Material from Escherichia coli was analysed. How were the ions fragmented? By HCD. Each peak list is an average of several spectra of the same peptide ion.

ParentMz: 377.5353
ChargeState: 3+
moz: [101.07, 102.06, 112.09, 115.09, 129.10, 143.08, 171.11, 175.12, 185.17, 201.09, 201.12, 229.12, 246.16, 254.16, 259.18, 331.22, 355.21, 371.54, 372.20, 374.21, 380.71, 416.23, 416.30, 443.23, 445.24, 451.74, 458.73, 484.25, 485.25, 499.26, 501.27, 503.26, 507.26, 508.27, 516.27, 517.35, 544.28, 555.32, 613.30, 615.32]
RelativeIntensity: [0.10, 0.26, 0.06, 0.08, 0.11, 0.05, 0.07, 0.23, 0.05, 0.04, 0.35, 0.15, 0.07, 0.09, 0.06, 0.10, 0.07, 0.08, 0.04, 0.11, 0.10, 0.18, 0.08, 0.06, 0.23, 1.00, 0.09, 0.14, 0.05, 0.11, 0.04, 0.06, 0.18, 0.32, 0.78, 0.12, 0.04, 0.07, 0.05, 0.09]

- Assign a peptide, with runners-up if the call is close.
  VEAAQATERR 99%

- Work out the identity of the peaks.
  {"immonium Q": 101.07, "immonium E": 102.06, "immonium R-NH3": 112.09, "internal-AA-CO": 115.09, "internal-AA": 143.08, "y1": 175.12, "internal-EA": 201.09, "a2": 201.12, "b2": 229.12, "y2": 331.22, "y6-NH3(2+)": 372.20, "y6(2+)": 380.71, "y7(2+)": 416.23, "y3-NH3": 443.23, "y8(2+)": 451.74, "y9-H2O(2+)": 507.26, "y9(2+)": 516.27, "y4-NH3": 544.28, "y5-NH3": 615.32}

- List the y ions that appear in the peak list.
  y1, y2, y6, y7, y8 and y9.

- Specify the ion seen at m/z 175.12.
  m/z 175.12 is due to y1, that is, the last residue (R), charge 1+.

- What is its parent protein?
  Uncharacterized protein YhiI (yhiI, P37626), residues 195 to 204.

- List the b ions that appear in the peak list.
  b2.